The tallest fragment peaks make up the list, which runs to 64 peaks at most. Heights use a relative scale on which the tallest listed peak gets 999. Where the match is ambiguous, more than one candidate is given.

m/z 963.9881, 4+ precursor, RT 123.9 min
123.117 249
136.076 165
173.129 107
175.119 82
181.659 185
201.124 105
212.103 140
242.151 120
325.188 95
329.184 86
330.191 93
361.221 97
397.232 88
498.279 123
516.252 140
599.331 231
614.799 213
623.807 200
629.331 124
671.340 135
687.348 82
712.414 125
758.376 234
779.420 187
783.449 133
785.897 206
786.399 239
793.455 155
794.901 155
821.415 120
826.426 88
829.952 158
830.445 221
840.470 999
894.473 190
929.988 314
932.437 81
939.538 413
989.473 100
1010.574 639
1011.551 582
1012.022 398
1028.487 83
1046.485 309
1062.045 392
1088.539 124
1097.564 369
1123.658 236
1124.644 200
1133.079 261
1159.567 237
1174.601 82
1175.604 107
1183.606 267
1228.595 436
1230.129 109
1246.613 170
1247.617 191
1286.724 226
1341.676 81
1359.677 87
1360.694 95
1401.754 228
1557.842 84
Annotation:
ion	m/z
imm Y	136.08
internal-TV-CO	173.13
y1	175.12
internal-TV	201.12
a3	242.15
internal-SLQ	329.18
y3	361.22
y4	498.28
b5	516.25
y5	599.33
b6	629.33
y6	712.41
b7	758.38
y15²⁺	779.42
y7	783.45
y16²⁺	829.95
y8	840.47
y17²⁺	894.47
y18²⁺	929.99
b9	932.44
y9	939.54
b10	989.47
y10	1010.57
b11	1046.49
y20²⁺	1062.05
y21²⁺	1097.56
y11	1123.66
y22²⁺	1133.08
b12	1159.57
y23-H2O²⁺	1174.60
y23²⁺	1183.61
b13-H2O	1228.60
b13	1246.61
b13 M+1	1247.62
y12	1286.72
b14-H2O	1341.68
b14	1359.68
y13	1401.75
y15	1557.84
Plausible peptides:
1. APTVM(+15.99)LESSGGLSLQTAATYAETGVDYLAVGALTHSVR (95%)
Formula: C167H270N44O58S
Precursor error: -0.5 ppm
Explained intensity: 66%
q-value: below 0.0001
Taxon: Mycobacterium tuberculosis
Neutral mass: 3851.923 Da
Residues the ladder does not order: A1-M5, T19-Y20, G24-V25, S36-V37

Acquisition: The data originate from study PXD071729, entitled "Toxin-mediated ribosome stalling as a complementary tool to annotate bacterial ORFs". Organism of origin: Mycobacterium tuberculosis H37Rv. The digestion used trypsin. Mass spectrometer: Orbitrap Eclipse.